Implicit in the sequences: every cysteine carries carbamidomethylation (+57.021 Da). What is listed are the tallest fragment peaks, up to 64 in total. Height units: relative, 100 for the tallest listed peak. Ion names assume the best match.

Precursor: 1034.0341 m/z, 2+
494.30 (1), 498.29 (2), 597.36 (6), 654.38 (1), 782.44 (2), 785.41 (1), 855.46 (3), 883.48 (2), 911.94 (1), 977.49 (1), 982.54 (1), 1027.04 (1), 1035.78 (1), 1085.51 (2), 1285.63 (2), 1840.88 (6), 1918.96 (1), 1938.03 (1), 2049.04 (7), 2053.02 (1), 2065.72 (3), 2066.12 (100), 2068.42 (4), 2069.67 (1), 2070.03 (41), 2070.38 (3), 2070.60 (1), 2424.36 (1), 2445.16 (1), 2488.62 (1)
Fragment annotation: {"y4": 494.30, "y7 +PYT": 855.46, "y9 +DD": 1085.51, "y11 +TV": 1285.63, "y17": 1840.88, "y18^2 +L": 977.49, "b5": 498.29, "b6 +V": 597.36, "b7 +G": 654.38, "b8 +Q": 782.44, "b9 +T": 883.48, "b10 +V": 982.54, "y17-H2O^2": 911.94}
Candidates:
- ILVGDVGQTVDDPYTTFVK (confidence 99%)
Modifications: none | Calculated monoisotopic mass: 2066.0572 Da | Mass error: -1.7 ppm | Share of listed intensity explained: 15% | Observed mass: 2066.054 Da

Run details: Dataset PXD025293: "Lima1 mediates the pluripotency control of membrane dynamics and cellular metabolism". The sample was taken from Mus musculus. Proximity-biotinylated lysates (1 mg) digested with LysC/trypsin; biotinylated peptides enriched with anti-biotin antibody beads; C18 Stage tips; nanoElute C18 90 min gradient; timsTOF Pro positive mode PASEF. Sample conditions: treatment: proximity-dependent biotinylation of Lima1 interactors; extract: anti-biotin antibody enrichment of biotinylated peptides. Peptides were produced with trypsin as the protease. Source instrument: timsTOF Pro. The software merged each recognised isotope cluster into one peak at charge 1.